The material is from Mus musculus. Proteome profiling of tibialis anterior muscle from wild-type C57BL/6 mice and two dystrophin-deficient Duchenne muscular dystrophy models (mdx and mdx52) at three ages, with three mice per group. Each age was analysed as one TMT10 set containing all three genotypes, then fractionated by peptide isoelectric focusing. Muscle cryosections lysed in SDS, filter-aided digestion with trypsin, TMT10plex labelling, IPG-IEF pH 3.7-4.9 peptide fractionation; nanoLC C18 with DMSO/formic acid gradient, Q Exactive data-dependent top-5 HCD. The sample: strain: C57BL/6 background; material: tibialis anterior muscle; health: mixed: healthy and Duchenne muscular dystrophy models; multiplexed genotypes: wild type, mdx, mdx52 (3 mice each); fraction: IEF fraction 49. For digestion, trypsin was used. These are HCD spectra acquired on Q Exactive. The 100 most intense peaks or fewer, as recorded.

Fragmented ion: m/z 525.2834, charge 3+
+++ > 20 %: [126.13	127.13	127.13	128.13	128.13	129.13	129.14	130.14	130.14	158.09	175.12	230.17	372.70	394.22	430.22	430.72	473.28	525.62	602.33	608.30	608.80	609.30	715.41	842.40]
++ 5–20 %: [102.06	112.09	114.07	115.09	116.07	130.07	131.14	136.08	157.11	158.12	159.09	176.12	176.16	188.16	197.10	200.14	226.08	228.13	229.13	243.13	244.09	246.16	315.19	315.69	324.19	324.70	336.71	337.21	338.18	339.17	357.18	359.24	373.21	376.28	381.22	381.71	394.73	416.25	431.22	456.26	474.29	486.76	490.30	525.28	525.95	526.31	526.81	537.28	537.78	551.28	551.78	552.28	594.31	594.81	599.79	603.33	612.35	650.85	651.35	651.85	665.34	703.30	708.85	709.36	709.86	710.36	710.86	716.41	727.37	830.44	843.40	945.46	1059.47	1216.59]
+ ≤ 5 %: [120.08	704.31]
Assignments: 175.12 y1 +R | 246.16 y2 +A | 359.24 y3 +I | 473.28 y4 +N | 602.33 y5 +E | 715.41 y6 +I | 830.44 y7 +D | 945.46 y8 +D | 416.25 b1 +(tmt)-W | 315.19 b3 2+ +GR | 372.70 b4 2+ +D | 430.22 b5 2+ +D | 486.76 b6 2+ +I | 551.28 b7 2+ +E | 608.30 b8 2+ +N | 157.11 y1-H2O | 158.09 y1-NH3 | 229.13 y2-NH3 | 456.26 y4-NH3 | 612.35 b3-NH3 | 727.37 b4-NH3 | 842.40 b5-NH3 | 599.79 b8-NH3 2+ | 525.28 precursor 3+ | 200.14 int(NI-CO) | 226.08 int(EN-H2O) | 228.13 int(NI) | 243.13 int(IE) | 244.09 int(EN) | 339.17 int(IEN-H2O) | 357.18 int(IEN) | 102.06 imm E | 112.09 imm R-NH3 | 159.09 imm W | 230.17 cleaved tag | 126.13 tag reporter | 127.13 tag reporter | 127.13 tag reporter | 128.13 tag reporter | 128.13 tag reporter | 129.13 tag reporter | 129.14 tag reporter | 130.14 tag reporter | 130.14 tag reporter | 131.14 tag reporter | 176.12 y1 isotope | 315.69 b3 2+ isotope | 373.21 b4 2+ isotope | 430.72 b5 2+ isotope | 431.22 b5 2+ 2nd isotope | 474.29 y4 isotope | 525.62 precursor 3+ isotope | 525.95 precursor 3+ 2nd isotope | 551.78 b7 2+ isotope | 552.28 b7 2+ 2nd isotope | 603.33 y5 isotope | 608.80 b8 2+ isotope | 609.30 b8 2+ 2nd isotope | 716.41 y6 isotope | 843.40 b5-NH3 isotope
Ranked matches: {"(tmt)-WGRDDIENIAR": "99%"}
PTMs: a TMT 6/10/11-plex tag on the N-terminus
Chemical formula: C65[13C]4H109N20[15N]O21
Monoisotopic mass: 1572.8211 Da
Explained intensity: 79%
Cleavages seen: 9 of 10
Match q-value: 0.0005
Protein: SWI/SNF-related matrix-associated actin-dependent regulator of chromatin subfamily A member 5 (Smarca5, Q91ZW3)
Protein positions: 859-869
Protein's organism: Mus musculus
Precursor neutral mass: 1572.828 Da